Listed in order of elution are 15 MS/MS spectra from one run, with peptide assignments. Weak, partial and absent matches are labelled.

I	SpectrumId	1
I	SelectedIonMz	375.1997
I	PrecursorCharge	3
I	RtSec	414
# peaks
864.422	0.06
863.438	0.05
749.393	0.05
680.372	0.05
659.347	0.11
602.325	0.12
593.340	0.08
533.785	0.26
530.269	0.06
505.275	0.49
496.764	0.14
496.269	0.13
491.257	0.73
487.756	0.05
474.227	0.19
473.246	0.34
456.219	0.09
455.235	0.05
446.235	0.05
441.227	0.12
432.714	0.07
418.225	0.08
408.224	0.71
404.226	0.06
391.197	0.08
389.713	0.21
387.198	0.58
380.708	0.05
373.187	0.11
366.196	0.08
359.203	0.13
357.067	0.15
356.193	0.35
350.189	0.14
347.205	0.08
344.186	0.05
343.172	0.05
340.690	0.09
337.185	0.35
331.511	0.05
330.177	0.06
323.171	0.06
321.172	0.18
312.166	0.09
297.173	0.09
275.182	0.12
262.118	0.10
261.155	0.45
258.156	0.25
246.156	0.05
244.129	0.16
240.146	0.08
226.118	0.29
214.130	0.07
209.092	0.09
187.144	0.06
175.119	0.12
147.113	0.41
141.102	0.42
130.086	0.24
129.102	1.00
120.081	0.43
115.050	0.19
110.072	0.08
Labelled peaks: 147.113 y1+; 261.155 y2+; 408.224 y3+; 258.156 b2+; 387.198 b3+; 474.227 b4+; 863.438 b6+; 129.102 y1-H2O+; 130.086 y1-NH3+; 244.129 y2-NH3+; 391.197 y3-NH3+; 240.146 b2-H2O+; 456.219 b4-H2O+; 359.203 a3+; 446.235 a4+; 120.081 imm F
What it could be: {"RTESK[+114.0429]FNK": "almost certain, 99%"}

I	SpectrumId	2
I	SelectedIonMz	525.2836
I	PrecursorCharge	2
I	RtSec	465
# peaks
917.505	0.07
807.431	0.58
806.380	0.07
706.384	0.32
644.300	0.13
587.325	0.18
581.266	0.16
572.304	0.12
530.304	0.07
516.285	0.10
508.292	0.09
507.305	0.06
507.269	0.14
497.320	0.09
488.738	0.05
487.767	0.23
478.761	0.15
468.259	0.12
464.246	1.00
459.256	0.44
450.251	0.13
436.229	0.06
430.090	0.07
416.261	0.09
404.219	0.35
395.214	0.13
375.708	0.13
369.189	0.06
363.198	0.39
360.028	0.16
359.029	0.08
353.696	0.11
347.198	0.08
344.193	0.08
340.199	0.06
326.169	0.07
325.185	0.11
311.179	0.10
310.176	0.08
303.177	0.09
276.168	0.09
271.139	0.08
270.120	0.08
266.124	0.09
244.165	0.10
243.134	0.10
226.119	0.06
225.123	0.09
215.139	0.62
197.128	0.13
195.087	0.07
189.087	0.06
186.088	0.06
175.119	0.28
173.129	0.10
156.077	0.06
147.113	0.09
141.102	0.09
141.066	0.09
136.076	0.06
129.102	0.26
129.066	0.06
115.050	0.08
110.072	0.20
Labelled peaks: 175.119 y1+; 276.168 y2+; 363.198 y3+; 464.246 y4+; 706.384 y5+; 353.696 y5++; 807.431 y6+; 404.219 y6++; 243.134 b2+; 395.214 y6-H2O++; 225.123 b2-H2O+; 326.169 b3-H2O+; 215.139 a2+; 189.087 int(TS); 344.193 int(TK[+114.0429])
What it could be: {"ELTK[+114.0429]TSTR": "almost certain, 99%"}

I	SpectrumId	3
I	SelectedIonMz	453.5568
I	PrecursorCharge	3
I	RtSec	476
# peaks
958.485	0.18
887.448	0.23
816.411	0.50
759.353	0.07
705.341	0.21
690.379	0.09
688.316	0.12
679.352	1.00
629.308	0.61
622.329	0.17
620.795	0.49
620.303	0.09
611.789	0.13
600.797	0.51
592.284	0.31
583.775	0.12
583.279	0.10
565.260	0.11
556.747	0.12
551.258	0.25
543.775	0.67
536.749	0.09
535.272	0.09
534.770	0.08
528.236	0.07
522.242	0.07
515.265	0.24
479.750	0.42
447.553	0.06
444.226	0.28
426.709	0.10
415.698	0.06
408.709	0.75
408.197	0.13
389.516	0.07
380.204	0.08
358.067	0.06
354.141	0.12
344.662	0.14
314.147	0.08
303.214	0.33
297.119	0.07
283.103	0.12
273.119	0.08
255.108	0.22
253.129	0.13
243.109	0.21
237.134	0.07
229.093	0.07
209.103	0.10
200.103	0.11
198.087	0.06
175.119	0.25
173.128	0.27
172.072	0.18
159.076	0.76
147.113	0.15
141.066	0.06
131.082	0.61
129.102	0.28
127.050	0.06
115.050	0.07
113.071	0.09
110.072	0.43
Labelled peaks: 147.113 y1+; 303.214 y2+; 622.329 y5+; 679.352 y6+; 816.411 y7+; 408.709 y7++; 887.448 y8+; 444.226 y8++; 958.485 y9+; 479.750 y9++; 515.265 y10++; 543.775 y11++; 600.797 y12++; 629.308 y13++; 159.076 b2+; 273.119 b3+; 129.102 y1-H2O+; 534.770 y11-H2O++; 592.284 y12-NH3++; 620.303 y13-H2O++; 620.795 y13-NH3++; 141.066 b2-H2O+; 255.108 b3-H2O+; 131.082 a2+; 447.553 precursor-H2O+++; 115.050 int(GG); 172.072 int(GN); 200.103 int(GAA); 209.103 int(AH); 229.093 int(GNG); 243.109 int(NGA); 314.147 int(NGAA); 110.072 imm H; 535.272 y11-H2O++ isotope
What it could be: {"TGNGAAAHGGFDRK": "almost certain, 99%"}

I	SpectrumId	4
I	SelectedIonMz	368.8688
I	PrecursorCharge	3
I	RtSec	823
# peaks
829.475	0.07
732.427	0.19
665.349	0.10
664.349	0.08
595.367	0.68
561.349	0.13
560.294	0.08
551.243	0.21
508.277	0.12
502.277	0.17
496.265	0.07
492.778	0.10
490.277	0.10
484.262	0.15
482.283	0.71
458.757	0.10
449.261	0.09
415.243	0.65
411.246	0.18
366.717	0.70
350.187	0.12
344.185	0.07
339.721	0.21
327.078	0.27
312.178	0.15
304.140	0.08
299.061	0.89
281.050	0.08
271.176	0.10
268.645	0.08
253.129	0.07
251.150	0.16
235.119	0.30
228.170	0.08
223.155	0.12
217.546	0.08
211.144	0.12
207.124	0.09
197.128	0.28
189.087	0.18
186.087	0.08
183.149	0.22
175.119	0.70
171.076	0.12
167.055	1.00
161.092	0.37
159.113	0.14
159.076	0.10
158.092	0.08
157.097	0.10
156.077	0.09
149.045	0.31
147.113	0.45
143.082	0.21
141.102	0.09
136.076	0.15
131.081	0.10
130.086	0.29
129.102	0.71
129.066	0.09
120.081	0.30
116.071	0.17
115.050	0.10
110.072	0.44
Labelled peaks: 175.119 y1+; 312.178 y2+; 411.246 y3+; 482.283 y4+; 595.367 y5+; 732.427 y6+; 366.717 y6++; 829.475 y7+; 415.243 y7++; 458.757 y8++; 502.277 y9++; 189.087 b2+; 158.092 y1-NH3+; 171.076 b2-H2O+; 161.092 a2+; 110.072 imm H
What it could be: {"TSSPHLAVHR": "almost certain, 99%"}

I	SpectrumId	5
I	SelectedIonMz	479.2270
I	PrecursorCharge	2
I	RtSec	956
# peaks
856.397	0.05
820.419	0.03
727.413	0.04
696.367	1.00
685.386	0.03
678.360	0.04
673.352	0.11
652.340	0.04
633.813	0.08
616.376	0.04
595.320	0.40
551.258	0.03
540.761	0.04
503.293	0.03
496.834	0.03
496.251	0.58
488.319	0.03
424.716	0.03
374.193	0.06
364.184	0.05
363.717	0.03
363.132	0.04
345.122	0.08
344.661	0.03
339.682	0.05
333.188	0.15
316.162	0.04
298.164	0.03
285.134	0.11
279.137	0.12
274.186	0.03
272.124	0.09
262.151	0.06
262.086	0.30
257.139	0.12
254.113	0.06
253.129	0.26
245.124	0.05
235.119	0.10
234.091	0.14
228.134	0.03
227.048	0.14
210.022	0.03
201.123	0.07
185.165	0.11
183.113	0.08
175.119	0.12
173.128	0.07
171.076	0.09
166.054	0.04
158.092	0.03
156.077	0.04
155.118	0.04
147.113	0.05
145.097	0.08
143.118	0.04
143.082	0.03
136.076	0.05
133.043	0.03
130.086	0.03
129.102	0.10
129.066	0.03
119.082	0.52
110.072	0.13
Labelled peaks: 175.119 y1+; 262.151 y2+; 333.188 y3+; 496.251 y4+; 595.320 y5+; 298.164 y5++; 696.367 y6+; 856.397 y7+; 262.086 b2+; 363.132 b3+; 158.092 y1-NH3+; 245.124 y2-NH3+; 316.162 y3-NH3+; 678.360 y6-H2O+; 339.682 y6-H2O++; 345.122 b3-H2O+; 234.091 a2+; 173.128 int(TV-CO); 183.113 int(TV-H2O); 201.123 int(TV); 364.184 int(TVY); 133.043 imm C(cam); 136.076 imm Y
What it could be: {"TC[+57.0215]TVYASR": "almost certain, 99%"}

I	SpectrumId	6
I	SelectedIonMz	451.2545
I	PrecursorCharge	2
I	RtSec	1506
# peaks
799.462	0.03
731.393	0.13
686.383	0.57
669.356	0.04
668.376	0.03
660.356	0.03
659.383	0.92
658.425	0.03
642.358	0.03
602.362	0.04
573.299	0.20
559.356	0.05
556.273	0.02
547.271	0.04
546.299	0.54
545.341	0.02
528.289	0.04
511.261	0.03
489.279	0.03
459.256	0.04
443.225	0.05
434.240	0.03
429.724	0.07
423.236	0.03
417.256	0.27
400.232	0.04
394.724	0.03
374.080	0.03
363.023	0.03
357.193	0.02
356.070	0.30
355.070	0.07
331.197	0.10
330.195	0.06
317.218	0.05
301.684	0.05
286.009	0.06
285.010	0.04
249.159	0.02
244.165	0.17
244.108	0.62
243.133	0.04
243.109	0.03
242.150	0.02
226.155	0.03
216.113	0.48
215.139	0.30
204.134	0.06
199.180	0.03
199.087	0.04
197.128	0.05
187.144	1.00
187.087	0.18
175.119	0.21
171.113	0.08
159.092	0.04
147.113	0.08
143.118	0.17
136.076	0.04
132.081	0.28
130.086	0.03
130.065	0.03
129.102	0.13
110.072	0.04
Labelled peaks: 147.113 y1+; 547.271 y5+; 660.356 y6+; 731.393 y7+; 171.113 b2+; 242.150 b3+; 129.102 y1-H2O+; 130.086 y1-NH3+; 357.193 y7-H2O++; 143.118 a2+
What it could be: {"AVALAEAEK": "more likely than not, 65%", "AVASDPTIK": "less likely, 5%", "something unlisted": "less likely, 30%"}
Another sequence also explains some of the peaks.
Probably mixed in: TLLNQSPK, charge 2, m/z 450.76; its peaks: 215.139 b2+; 244.165 y2+; 331.197 y3+; 459.256 y4+; 573.299 y5+; 686.383 y6+; 799.462 y7+

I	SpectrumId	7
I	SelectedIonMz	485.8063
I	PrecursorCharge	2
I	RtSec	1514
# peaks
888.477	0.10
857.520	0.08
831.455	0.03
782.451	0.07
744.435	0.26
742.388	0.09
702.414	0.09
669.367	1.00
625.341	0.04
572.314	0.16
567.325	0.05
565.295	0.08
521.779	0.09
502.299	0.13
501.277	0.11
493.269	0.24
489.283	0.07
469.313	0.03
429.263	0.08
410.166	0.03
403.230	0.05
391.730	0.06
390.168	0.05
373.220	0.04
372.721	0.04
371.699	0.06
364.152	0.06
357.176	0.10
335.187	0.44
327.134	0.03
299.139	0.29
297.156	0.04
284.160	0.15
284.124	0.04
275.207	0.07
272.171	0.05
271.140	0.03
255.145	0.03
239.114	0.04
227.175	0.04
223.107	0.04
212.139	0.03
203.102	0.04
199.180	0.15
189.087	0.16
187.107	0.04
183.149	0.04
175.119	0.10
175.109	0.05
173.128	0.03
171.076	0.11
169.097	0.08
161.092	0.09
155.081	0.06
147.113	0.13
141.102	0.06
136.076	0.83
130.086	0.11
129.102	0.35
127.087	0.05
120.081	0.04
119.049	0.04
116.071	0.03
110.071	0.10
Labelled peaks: 175.119 y1+; 403.230 y3+; 502.299 y4+; 744.435 y5+; 372.721 y5++; 857.520 y6+; 429.263 y6++; 227.175 b2+; 469.313 b3+; 199.180 a2+
What it could be: {"ILK[+114.0429]VVER": "highly likely, 90%"}
Probably mixed in: TSLPAQTPR, charge 2, m/z 485.77; its peaks: 189.087 b2+; 272.171 y2+; 373.220 y3+; 501.277 y4+; 572.314 y5+; 669.367 y6+; 782.451 y7+

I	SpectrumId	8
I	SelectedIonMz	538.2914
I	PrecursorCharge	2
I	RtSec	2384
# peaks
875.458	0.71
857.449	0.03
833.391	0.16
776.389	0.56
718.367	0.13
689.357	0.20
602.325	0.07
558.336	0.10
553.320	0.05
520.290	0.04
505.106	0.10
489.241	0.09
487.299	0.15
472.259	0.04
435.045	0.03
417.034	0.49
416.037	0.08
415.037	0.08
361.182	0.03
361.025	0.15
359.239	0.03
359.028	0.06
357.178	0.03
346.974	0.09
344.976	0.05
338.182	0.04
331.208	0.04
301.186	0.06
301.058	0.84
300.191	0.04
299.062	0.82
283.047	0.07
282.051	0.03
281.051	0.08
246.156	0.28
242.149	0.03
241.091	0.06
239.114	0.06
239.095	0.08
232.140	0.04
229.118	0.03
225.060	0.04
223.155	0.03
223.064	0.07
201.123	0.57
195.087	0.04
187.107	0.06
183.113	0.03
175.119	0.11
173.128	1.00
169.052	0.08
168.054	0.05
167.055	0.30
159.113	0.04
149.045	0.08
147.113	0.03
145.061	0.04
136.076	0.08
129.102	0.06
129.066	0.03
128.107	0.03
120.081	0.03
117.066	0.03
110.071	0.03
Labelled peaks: 175.119 y1+; 246.156 y2+; 361.182 y3+; 489.241 y4+; 602.325 y5+; 689.357 y6+; 776.389 y7+; 875.458 y8+; 201.123 b2+; 300.191 b3+; 857.449 y8-H2O+; 183.113 b2-H2O+; 173.128 a2+; 159.113 int(VS-CO); 187.107 int(VS); 242.149 int(LQ); 357.178 int(LQD)
What it could be: {"TVVSSLQDAR": "almost certain, 99%"}

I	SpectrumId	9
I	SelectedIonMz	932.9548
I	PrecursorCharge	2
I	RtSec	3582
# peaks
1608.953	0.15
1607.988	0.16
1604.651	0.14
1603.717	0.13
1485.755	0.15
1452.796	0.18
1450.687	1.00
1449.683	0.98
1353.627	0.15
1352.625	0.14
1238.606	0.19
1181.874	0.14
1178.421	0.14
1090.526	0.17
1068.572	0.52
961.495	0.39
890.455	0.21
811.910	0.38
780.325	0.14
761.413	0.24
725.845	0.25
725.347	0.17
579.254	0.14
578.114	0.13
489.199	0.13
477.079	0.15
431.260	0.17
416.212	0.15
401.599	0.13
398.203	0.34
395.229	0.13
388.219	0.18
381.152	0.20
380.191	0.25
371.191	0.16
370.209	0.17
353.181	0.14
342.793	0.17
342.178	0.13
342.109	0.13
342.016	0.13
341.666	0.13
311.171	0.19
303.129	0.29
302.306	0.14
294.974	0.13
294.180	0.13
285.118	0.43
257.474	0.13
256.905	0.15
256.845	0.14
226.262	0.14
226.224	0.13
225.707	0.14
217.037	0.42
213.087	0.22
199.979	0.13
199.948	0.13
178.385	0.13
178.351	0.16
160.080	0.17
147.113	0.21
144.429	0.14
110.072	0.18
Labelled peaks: 147.113 y1+; 431.260 y4+; 761.413 y7+; 890.455 y8+; 961.495 y9+; 1090.526 y10+; 1352.625 y12+; 1449.683 y13+; 725.347 y13++; 416.212 b5+; 398.203 b5-H2O+; 388.219 a5+; 303.129 int(GSSA); 489.199 int(PDFE); 725.845 y13++ isotope; 1353.627 y12+ isotope; 1450.687 y13+ isotope
What it could be: {"LGSSAPDFEAETTQGNIK": "highly likely, 90%"}

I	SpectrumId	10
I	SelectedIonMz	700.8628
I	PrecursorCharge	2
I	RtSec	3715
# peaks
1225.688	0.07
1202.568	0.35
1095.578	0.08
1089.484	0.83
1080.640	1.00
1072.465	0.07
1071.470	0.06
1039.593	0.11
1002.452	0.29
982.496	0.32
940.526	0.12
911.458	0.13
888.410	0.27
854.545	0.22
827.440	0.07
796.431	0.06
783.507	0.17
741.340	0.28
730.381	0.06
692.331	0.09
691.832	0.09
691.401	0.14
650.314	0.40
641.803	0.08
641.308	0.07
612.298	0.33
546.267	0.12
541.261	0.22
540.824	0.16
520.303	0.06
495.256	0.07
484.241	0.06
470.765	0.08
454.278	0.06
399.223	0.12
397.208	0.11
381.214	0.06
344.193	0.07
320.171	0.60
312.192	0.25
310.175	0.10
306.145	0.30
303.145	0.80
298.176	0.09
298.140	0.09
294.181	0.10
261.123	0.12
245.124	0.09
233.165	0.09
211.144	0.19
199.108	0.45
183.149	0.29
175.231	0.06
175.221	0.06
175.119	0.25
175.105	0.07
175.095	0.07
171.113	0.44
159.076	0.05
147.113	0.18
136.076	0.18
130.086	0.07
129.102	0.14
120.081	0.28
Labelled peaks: 147.113 y1+; 454.278 y4+; 796.431 y8+; 911.458 y9+; 982.496 y10+; 1095.578 y11+; 159.076 b2+; 306.145 b3+; 129.102 y1-H2O+; 130.086 y1-NH3+; 120.081 imm F
What it could be: {"SAFIADEAAAHGLK": "highly likely, 90%"}
Probably mixed in: TPLSNFEAGSSYK, charge 2, m/z 700.84; its peaks: 199.108 b2+; 310.175 y2+; 312.192 b3+; 397.208 y3+; 399.223 b4+; 484.241 y4+; 541.261 y5+; 612.298 y6+; 741.340 y7+; 888.410 y8+; 1002.452 y9+; 1089.484 y10+; 1202.568 y11+

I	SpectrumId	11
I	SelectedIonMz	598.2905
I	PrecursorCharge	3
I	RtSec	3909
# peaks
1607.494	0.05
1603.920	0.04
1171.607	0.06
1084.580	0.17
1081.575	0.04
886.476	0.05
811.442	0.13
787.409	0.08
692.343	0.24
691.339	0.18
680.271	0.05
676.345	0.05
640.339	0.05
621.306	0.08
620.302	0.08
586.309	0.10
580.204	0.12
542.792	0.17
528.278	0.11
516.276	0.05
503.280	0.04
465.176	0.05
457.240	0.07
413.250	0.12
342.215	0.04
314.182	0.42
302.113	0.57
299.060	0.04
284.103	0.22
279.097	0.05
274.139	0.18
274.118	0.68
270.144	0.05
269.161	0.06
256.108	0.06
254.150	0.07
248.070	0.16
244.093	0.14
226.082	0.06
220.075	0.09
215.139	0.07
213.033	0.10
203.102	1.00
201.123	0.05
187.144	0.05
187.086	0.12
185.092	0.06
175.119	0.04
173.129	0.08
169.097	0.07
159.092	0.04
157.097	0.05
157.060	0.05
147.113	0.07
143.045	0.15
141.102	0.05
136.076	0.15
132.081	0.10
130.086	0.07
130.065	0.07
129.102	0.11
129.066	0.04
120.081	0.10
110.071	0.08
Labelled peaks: 147.113 y1+; 503.280 y4+; 640.339 y5+; 787.409 y6+; 886.476 y7+; 1084.580 y9+; 542.792 y9++; 1171.607 y10+; 586.309 y10++; 248.070 b2+; 129.102 y1-H2O+; 130.086 y1-NH3+; 220.075 a2+; 110.071 imm H; 120.081 imm F
What it could be: {"SC[+57.0215]SSSLSPTVFHNLEK": "almost certain, 99%"}

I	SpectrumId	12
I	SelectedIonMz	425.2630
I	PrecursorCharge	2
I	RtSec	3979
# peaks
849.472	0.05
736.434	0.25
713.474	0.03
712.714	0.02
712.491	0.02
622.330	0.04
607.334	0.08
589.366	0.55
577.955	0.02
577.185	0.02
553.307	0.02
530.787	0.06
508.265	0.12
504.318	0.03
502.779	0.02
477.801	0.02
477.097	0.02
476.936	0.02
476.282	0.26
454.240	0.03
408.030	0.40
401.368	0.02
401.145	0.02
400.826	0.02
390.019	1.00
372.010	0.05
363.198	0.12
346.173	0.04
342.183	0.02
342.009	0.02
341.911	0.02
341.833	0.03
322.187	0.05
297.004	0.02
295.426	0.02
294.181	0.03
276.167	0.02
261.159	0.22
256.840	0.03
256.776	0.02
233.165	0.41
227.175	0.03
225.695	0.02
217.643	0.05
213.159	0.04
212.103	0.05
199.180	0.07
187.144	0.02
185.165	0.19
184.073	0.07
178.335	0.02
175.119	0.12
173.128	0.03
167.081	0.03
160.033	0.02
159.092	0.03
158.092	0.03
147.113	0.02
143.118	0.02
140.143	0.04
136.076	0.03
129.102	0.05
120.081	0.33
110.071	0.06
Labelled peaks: 175.119 y1+; 276.167 y2+; 363.198 y3+; 476.282 y4+; 589.366 y5+; 736.434 y6+; 261.159 b2+; 158.092 y1-NH3+; 346.173 y3-NH3+; 233.165 a2+; 199.180 int(IL-CO); 227.175 int(IL); 120.081 imm F
What it could be: {"IFILSTR": "about even, 55%", "IFLLSTR": "less likely, 35%", "LFLLSTR": "less likely, 5%"}
Mass alone cannot separate the I and L versions.

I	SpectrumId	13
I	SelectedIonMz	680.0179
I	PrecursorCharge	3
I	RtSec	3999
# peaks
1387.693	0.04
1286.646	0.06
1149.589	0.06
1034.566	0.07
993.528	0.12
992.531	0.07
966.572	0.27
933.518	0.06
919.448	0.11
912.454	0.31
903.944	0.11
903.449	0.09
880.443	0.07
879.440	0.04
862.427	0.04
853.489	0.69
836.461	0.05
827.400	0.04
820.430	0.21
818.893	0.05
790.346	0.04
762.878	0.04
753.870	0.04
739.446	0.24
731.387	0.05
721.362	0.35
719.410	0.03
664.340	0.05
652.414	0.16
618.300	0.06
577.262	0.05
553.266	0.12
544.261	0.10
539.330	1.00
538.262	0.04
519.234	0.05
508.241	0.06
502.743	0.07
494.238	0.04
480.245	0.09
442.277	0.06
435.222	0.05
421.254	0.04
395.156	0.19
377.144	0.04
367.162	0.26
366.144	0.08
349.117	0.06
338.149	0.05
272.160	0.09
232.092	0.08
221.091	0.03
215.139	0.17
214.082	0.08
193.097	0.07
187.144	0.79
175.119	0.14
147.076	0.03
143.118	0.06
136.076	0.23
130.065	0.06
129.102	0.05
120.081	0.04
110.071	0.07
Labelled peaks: 175.119 y1+; 421.254 y3+; 664.340 y5+; 721.362 y6+; 820.430 y7+; 933.518 y8+; 1034.566 y9+; 1149.589 y10+; 1286.646 y11+; 1387.693 y12+; 762.878 y13++; 827.400 y14++; 912.454 y16++; 215.139 b2+; 272.160 b3+; 502.743 b9++; 553.266 b10++; 753.870 y13-H2O++; 818.893 y14-NH3++; 903.449 y16-H2O++; 903.944 y16-NH3++; 544.261 b10-H2O++; 187.144 a2+; 110.071 imm H; 120.081 imm F
What it could be: {"TLGIEHTHDTLVGNEFVR": "almost certain, 99%"}
Probably mixed in: SSGYINSLPPAVR, charge 2, m/z 680.86; its peaks: 232.092 b3+; 395.156 b4+; 442.277 y4+; 508.241 b5+; 539.330 y5+; 652.414 y6+; 739.446 y7+; 853.489 y8+; 919.448 b9+; 966.572 y9+

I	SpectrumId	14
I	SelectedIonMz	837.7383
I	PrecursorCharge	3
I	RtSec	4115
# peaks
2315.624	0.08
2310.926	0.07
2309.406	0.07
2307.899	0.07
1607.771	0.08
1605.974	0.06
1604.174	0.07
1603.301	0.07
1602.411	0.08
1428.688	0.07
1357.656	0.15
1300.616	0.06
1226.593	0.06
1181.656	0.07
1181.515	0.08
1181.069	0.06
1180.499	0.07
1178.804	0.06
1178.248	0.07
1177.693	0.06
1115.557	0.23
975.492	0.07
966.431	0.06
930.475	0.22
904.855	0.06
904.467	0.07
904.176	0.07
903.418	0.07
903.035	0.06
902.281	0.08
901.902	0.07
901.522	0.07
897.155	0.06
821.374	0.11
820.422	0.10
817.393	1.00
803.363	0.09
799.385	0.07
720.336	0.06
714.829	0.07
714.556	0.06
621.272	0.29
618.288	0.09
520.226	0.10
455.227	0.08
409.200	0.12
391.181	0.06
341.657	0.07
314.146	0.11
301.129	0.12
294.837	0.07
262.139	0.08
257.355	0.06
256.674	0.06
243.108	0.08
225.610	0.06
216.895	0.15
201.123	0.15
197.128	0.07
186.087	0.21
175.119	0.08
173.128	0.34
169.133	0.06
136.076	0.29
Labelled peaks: 262.139 y2+; 391.181 y3+; 520.226 y4+; 621.272 y5+; 720.336 y6+; 817.393 y7+; 409.200 y7++; 930.475 y8+; 1115.557 y10+; 1357.656 y13+; 1428.688 y14+; 201.123 b2+; 821.374 b10+; 799.385 y7-H2O+; 1226.593 y11-NH3+; 455.227 b6-H2O+; 618.288 b7-H2O+; 803.363 b10-H2O+; 966.431 b11-H2O+; 173.128 a2+; 169.133 int(PV-CO); 186.087 int(GQ); 197.128 int(PV); 243.108 int(GGQ); 314.146 int(QGQ); 136.076 imm Y
What it could be: {"TVGGSAYGAGYVAGGQGQLPVTEEDK": "almost certain, 99%"}

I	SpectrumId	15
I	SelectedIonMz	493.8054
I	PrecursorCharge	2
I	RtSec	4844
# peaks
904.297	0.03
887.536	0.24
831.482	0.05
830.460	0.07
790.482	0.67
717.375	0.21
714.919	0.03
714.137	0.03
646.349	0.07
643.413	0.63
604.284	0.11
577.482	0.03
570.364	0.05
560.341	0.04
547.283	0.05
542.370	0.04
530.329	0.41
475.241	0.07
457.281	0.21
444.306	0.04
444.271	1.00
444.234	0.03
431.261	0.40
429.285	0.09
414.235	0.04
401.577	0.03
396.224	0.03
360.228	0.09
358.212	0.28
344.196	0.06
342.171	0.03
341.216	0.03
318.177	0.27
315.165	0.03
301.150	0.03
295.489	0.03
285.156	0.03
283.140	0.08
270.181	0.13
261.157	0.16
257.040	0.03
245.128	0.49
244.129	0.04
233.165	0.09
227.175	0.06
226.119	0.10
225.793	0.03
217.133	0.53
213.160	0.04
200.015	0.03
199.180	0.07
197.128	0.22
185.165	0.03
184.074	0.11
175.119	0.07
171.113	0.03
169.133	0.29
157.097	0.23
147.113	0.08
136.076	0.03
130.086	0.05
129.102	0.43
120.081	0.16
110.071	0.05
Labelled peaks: 147.113 y1+; 261.157 y2+; 318.177 y3+; 431.261 y4+; 530.329 y5+; 643.413 y6+; 790.482 y7+; 887.536 y8+; 444.271 y8++; 197.128 b2+; 344.196 b3+; 457.281 b4+; 129.102 y1-H2O+; 130.086 y1-NH3+; 244.129 y2-NH3+; 301.150 y3-NH3+; 414.235 y4-NH3+; 169.133 a2+; 429.285 a4+; 171.113 int(LG); 185.165 int(LV-CO); 213.160 int(LV); 217.133 int(PF-CO); 245.128 int(PF); 270.181 int(VLG); 285.156 int(LGN); 358.212 int(PFL); 360.228 int(FLV); 570.364 int(PFLVL); 120.081 imm F
What it could be: {"VPFLVLGNK": "almost certain, 99%"}

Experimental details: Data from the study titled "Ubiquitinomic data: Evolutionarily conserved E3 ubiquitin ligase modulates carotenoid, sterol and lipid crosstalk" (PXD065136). The origin of the sample is Phaffia rhodozyma. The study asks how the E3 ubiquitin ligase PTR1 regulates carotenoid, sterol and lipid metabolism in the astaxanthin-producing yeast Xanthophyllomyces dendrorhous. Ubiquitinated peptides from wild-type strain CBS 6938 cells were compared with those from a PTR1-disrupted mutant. Sample details: strain: CBS 6938; material: cells; time: 12 h culture; extract: K-ε-GG ubiquitin remnant peptide enrichment. The peptides result from digestion with trypsin. For these measurements the instrument was Q Exactive HF-X and fragmentation was done by HCD.